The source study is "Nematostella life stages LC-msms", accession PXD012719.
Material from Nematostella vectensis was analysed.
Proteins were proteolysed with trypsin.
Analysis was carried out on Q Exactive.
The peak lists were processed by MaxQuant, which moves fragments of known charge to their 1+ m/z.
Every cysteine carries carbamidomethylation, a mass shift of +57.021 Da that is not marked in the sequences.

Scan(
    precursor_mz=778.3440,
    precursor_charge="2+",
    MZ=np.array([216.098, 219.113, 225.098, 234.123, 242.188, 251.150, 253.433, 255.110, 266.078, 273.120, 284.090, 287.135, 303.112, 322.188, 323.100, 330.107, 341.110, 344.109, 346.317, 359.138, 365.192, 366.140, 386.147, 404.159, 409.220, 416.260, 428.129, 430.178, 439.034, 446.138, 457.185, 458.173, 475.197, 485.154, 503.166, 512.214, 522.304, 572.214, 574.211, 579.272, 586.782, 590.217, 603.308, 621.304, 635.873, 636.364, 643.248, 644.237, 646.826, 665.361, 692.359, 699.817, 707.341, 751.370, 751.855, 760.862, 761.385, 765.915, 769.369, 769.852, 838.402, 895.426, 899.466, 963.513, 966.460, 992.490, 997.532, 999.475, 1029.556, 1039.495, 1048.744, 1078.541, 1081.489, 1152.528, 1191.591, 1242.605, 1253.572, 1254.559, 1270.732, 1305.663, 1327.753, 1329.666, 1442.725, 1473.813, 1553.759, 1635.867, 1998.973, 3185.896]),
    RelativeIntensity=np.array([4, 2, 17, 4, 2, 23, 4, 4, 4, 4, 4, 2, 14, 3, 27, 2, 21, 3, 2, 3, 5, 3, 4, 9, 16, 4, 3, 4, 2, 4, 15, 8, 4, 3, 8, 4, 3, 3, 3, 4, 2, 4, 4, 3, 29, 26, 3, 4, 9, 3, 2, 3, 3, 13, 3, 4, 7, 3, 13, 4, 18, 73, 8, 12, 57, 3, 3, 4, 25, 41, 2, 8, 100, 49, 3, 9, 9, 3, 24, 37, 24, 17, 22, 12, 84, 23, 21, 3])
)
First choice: MGNTADAGSDNISFR
Reliability: confident, 99%
Could also be: none found
Mods: none | Formula: C62H98N20O25S | Monoisotopic mass: 1554.6733 Da | Intensity explained: 39% | Cleavages seen: 10 of 14 | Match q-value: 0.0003 | Organism: Nematostella vectensis | Measured neutral mass: 1554.673 Da | Stretches of unproven order: M1-N3, D10-N11, F14-R15
Annotated peaks: int(AGS) (216.098), int(GNT-H2O) (255.110), int(GNT) (273.120), int(NTA) (287.135), b(3) (303.112), y(2) (322.188), b(4)-H2O (386.147), b(4) (404.159), y(3) (409.220), b(5)-H2O (457.185), b(5)-NH3 (458.173), b(5) (475.197), y(4) (522.304), b(6)-H2O (572.214), b(6) (590.217), b(7)-H2O (643.248), b(7)-NH3 (644.237), y(6) (751.370), y(7) (838.402), y(8) (895.426), y(9) (966.460), y(10) (1081.489), y(11) (1152.528), y(12) (1253.572)